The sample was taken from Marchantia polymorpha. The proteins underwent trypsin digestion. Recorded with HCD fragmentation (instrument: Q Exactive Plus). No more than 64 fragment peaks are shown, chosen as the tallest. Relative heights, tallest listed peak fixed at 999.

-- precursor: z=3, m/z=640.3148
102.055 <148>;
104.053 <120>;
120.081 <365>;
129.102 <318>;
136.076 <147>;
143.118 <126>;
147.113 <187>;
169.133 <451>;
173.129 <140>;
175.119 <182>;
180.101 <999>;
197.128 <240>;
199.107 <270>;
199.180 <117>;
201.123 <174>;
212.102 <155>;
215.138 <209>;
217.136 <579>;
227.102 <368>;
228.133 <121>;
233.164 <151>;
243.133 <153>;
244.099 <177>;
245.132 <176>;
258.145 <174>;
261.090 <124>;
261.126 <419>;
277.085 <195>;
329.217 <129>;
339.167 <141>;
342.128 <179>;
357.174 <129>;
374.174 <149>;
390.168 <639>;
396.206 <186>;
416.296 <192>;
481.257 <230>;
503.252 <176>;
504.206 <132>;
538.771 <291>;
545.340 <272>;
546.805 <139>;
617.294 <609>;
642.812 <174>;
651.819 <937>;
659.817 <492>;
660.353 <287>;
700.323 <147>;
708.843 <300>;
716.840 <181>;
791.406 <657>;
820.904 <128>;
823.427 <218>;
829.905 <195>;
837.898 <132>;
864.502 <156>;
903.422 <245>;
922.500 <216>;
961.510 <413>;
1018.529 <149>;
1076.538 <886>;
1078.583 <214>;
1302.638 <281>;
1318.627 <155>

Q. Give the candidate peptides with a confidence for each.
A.
1) IM(ox)EINPEN(deam)GIMDELRK, 99%

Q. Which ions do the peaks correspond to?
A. {"651.819": "y(11)^2", "1076.538": "y(9)", "791.406": "y(6)", "390.168": "b(3)", "617.294": "b(5)", "217.136": "int IM-CO", "261.126": "b(2)", "961.510": "y(8)", "227.102": "int PE", "129.102": "y(1)-H2O", "708.843": "y(12)^2", "538.771": "y(9)^2", "1302.638": "y(11)", "545.340": "y(4)", "199.107": "int PE-CO", "903.422": "y(15)^2", "197.128": "b(2)-CH4SO", "481.257": "y(8)^2", "215.138": "int EI-CO", "829.905": "y(14)^2", "277.085": "int M(ox)E", "416.296": "y(3)", "147.113": "y(1)", "396.206": "y(6)^2", "342.128": "int PEN(deam)", "503.252": "b(4)", "245.132": "int IM", "642.812": "y(11)-H2O^2", "212.102": "int NP", "243.133": "int EI", "102.055": "imm(E)", "700.323": "y(12)-NH3^2", "339.167": "int EIN-H2O", "357.174": "int EIN", "820.904": "y(14)-H2O^2", "228.133": "int IN", "104.053": "imm(M)"}

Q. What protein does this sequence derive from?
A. Histidine kinase/HSP90-like ATPase domain-containing protein (AXG93_523s1080, A0A176VW23), residues 730 to 745; it is shared, with other genes numbering 1.

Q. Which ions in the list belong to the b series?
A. b2, b3, b4 and b5.

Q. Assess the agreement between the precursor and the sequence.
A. +2.6 ppm, based on a calculated m/z of 640.3131.